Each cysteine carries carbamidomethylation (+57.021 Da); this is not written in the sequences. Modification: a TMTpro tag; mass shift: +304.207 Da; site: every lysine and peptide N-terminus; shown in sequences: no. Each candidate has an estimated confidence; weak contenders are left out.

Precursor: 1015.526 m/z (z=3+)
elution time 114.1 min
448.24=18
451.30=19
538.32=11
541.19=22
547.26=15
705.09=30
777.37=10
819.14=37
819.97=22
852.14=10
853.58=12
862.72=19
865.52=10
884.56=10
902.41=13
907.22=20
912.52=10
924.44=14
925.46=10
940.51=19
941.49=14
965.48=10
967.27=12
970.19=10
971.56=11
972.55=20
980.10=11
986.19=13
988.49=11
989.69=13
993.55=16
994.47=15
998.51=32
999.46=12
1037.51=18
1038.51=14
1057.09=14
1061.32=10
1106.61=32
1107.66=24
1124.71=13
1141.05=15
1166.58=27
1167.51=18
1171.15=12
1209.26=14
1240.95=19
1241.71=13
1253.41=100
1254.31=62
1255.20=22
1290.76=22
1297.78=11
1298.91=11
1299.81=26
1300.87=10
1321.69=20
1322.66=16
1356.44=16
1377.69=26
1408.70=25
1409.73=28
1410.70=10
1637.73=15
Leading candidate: FLDALELSQSPM[+15.9949]LLELM[+15.9949]TEVLCR
Confidence in the match: firm, 99%
Other contenders: none
Modified residues: oxidation on M12 and oxidation on M17 | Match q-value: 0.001 | Protein's organism: Homo sapiens | Precursor neutral mass: 3043.556 Da | Stretches of unproven order: F1-E6, S8-Q9, P11-L14, T18-E19, L21-R23
Peak assignments:
ion	m/z
y13^2+	819.14
b7	1106.61
b10^2+	705.09
b10 isotope	1409.73
y9	1166.58
b10	1408.70
b7 isotope	1107.66
b9	1321.69
y14^2+	862.72
b14^2+	940.51
y3	448.24
y9 isotope	1167.51
y8	1037.51
b6	993.55
b9 isotope	1322.66
y4	547.26
y8 isotope	1038.51
y7	924.44
y14-18^2+	853.58
y16^2+	970.19
y7 isotope	925.46
y6	777.37
b16^2+	1061.32

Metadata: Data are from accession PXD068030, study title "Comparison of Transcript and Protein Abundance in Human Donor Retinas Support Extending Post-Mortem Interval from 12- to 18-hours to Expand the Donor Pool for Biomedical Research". Sample: Homo sapiens. The study tested whether extending the post-mortem interval from 12 to 18 hours changes transcript and protein abundance in human donor retinas. Paired eyes from 7 donors were used: the right eye retina was preserved at 12 hours and the left eye at 18 hours. Proteins were measured by TMTpro 16-plex quantitative proteomics, with all samples in one multiplex split into high-pH fractions. Conditions of this sample: material: retina (macular punch inferior to fovea); mixed in multiplex: post-mortem interval 12 h and 18 h, 7 donors; fraction: high pH fraction 30% acetonitrile. Protein digestion was performed with trypsin. Acquired on Orbitrap Eclipse with CID. Low-resolution MS/MS; allow 0.5 m/z on fragment masses.